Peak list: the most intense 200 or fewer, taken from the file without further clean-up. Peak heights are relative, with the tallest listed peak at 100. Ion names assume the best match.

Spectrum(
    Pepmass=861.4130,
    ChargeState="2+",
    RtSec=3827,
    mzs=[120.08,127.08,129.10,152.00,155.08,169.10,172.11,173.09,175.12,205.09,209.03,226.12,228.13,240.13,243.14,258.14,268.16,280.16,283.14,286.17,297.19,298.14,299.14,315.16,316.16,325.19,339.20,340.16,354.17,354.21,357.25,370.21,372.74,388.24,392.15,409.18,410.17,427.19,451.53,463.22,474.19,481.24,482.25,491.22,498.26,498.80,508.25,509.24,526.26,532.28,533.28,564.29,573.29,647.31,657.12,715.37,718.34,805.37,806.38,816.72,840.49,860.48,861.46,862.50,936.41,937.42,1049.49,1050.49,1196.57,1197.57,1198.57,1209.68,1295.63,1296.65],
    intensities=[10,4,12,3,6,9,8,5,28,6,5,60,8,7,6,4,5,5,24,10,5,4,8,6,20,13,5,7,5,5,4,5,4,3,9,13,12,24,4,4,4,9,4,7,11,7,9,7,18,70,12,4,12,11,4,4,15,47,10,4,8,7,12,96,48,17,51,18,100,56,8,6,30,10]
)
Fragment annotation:
* 175.12 = y1 +R
* 532.28 = y5
* 647.31 = y6 +D
* 718.34 = y7 +A
* 805.37 = y8 +S
* 936.41 = y9 +M
* 1049.49 = y10 +L
* 1196.57 = y11 +F
* 1295.63 = y12 +V
* 299.14 = b4
* 427.19 = b5 +Q
* 526.26 = b6 +V
* 409.18 = b5-H2O
* 410.17 = b5-NH3
* 508.25 = b6-H2O
* 509.24 = b6-NH3
* 498.26 = a6
* 127.08 = int GP-CO
* 155.08 = int GP
* 226.12 = int PQ
* 228.13 = int QV
* 283.14 = int GPQ
* 325.19 = int PQV
* 340.16 = int GGPQ
* 120.08 = F immonium
* 533.28 = y5 M+1
* 806.38 = y8 M+1
* 937.42 = y9 M+1
* 1050.49 = y10 M+1
* 1197.57 = y11 M+1
* 1198.57 = y11 M+2
Candidates, best first: {"SGGPQVFLMSADGSNVR": "99%"}
Formula: C72H116N22O25S
Backbone bonds with an ion: 10 of 16
Protein match: Protein TolB (tolB, A0A0K2GGW8)
Protein positions: 319-335
Residues the ladder does not order: S1-P4, G13-V16

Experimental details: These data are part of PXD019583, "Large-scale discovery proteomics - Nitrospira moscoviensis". The specimen is from Nitrospira moscoviensis. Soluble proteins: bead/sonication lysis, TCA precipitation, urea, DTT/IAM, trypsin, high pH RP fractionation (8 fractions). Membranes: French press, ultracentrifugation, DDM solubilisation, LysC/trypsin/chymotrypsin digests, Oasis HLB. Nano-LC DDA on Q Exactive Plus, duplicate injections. Recorded for this sample: run type: fraction series; strain: M-1; genome: NZ_CP011801.1; material: cells; medium: NOB mineral salts medium with nitrite; setting: membrane bioreactor, steady state; extract: soluble protein fraction, high pH reversed-phase fractionated; fraction: high pH fraction 6. Enzyme used for proteolysis: trypsin.